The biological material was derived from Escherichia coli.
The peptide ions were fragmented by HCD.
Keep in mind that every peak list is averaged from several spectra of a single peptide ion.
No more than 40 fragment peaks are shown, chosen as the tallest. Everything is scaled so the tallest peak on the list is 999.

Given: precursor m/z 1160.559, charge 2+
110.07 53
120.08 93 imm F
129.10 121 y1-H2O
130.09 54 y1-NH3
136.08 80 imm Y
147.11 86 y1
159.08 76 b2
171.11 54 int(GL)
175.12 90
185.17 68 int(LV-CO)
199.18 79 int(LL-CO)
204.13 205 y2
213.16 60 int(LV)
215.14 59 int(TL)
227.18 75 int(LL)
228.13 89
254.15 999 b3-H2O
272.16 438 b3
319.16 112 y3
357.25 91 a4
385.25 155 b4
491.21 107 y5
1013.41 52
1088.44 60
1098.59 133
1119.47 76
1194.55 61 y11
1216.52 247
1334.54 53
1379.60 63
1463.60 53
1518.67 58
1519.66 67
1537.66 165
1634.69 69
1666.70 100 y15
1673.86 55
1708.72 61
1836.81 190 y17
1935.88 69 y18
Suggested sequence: GTLLVGLEGTYPPFSFQGDDGK with a sodium ion in place of a proton (+21.982 Da) (unlocalised)
Probability correct: 90%
Could also be: none
Protein: L-cystine-binding protein TcyJ (tcyJ, P0AEM9); Organism: Escherichia coli